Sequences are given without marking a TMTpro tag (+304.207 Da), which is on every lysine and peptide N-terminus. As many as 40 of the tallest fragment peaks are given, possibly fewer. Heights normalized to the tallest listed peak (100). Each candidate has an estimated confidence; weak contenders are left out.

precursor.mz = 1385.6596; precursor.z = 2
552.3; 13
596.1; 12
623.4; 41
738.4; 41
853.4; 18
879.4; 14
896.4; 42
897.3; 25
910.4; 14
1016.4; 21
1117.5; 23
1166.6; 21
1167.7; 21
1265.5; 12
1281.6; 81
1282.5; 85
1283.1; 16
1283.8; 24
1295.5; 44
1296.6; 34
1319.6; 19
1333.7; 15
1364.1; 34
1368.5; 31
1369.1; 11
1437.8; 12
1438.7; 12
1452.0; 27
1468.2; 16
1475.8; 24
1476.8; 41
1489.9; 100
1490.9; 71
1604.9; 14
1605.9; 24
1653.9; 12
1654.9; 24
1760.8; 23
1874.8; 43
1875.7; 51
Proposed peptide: QYANDNGVDGEWTYDDATK
Estimated confidence: high, 99%
Modified residues: only the fixed ones
Molecular formula: C108[13C]14H178N26[15N]4O43
Theoretical neutral mass: 2769.3015 Da
Error: +1.1 ppm
Cleavages seen: 11 of 18
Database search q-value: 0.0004
Source protein: Immunoglobulin G-binding protein G (spg, P06654)
Taxon: Streptococcus sp.
Measured neutral mass: 2769.305 Da
Order taken from the database: Q1-Y2, A3-D5, G7-V8, G10-W12, T18-K19
Fragment matches: 552.3 -> y2, 596.1 -> b2, 623.4 -> y3, 738.4 -> y4, 853.4 -> y5, 879.4 -> b5-NH3, 896.4 -> b5, 897.3 -> b5 M+1, 1016.4 -> y6, 1117.5 -> y7, 1166.6 -> b8, 1281.6 -> b9, 1489.9 -> y10, 1490.9 -> y10 M+1, 1604.9 -> y11, 1760.8 -> y13, 1874.8 -> y14, 1875.7 -> y14 M+1

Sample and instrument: The biological source of the sample is Mus musculus. Recorded for this sample: strain: E14 embryonic stem cells, DPY30-mAID; material: cells; extract: immunoprecipitate; mixed conditions: vehicle (DMSO) 0 h and auxin 8 h; anti-RNA polymerase II and IgG control pull-downs. The proteins were cleaved with trypsin. Precursors were fragmented using CID; instrument: Orbitrap Fusion Lumos. Fragments were measured at unit resolution, so match them within 0.5 m/z.